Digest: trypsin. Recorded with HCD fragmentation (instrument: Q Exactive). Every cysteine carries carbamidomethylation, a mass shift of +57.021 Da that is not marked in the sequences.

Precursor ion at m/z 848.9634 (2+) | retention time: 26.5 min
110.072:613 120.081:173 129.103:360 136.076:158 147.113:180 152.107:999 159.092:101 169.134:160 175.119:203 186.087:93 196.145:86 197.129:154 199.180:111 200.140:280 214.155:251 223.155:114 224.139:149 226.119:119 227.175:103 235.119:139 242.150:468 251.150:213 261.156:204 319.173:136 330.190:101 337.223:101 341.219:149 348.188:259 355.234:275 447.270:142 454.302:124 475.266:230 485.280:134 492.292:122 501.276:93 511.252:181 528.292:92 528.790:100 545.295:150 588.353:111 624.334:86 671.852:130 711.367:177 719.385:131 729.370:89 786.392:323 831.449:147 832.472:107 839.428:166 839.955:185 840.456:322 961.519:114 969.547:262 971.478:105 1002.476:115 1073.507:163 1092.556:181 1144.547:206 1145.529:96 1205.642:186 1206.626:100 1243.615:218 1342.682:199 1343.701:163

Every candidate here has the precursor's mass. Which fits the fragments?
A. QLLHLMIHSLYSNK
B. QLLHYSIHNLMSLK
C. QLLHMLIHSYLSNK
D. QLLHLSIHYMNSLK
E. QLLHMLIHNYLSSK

Answer: A, QLLHLMIHSLYSNK.

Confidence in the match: 0.99
Assignments: 147.113: y1, 261.156: y2, 348.188: y3, 511.252: y4, 624.334: y5, 711.367: y6, 961.519: y8, 1092.556: y9, 1205.642: y10, 1342.682: y11, 671.852: y11^2, 242.150: b2, 355.234: b3, 492.292: b4, 129.103: y1-H2O, 224.139: b2-H2O, 337.223: b3-H2O, 475.266: b4-NH3, 588.353: b5-NH3, 719.385: b6-NH3, 832.472: b7-NH3, 528.292: b9-H2O^2, 528.790: b9-NH3^2, 214.155: a2, 839.955: parent-H2O^2, 840.456: parent-NH3^2, 199.180: internal LL-CO, 223.155: internal LH-CO, 227.175: internal LL, 251.150: internal LH, 110.072: imm H, 136.076: imm Y